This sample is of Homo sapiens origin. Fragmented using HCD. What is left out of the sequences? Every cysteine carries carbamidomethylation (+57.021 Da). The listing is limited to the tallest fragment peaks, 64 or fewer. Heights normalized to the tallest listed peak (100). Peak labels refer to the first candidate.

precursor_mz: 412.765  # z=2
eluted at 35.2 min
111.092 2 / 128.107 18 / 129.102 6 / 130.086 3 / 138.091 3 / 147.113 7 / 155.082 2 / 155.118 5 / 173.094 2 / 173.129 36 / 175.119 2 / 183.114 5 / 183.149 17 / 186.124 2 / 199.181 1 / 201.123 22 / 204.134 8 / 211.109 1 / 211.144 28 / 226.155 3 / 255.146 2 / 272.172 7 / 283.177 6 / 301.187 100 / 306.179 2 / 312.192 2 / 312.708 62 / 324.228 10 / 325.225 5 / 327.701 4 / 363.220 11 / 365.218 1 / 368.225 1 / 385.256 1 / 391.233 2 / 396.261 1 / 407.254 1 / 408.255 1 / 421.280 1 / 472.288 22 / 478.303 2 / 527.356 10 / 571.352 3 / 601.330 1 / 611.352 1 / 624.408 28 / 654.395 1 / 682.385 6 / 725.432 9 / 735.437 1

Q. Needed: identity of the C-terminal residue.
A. K (lysine).

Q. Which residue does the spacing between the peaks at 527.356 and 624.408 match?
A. With a residue mass of 97.053, proline (P) matches the gap of 97.052.

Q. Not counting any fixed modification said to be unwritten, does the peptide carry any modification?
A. No, none to report.

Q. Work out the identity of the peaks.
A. 147.11 y1, 204.13 y2, 301.19 y3, 527.36 y5, 624.41 y6, 312.71 y6²⁺, 201.12 b2, 129.10 y1-H2O, 130.09 y1-NH3, 186.12 y2-H2O, 283.18 y3-H2O, 396.26 y4-H2O, 183.11 b2-H2O, 173.13 a2, 155.08 int(PG), 183.15 int(PL-CO), 211.14 int(PL), 312.19 int(TPL), 324.23 int(PLI), 421.28 int(PLIP), 478.30 int(PLIPG)

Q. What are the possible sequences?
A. VTPLIPGK (secure)

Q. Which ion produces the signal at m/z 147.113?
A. The ion y1 accounts for m/z 147.113: the last residue (K), charge 1+.

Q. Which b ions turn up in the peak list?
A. b2.

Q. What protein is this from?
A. Cleavage stimulation factor subunit 2 tau variant (CSTF2T, Q9H0L4), residues 197 to 204.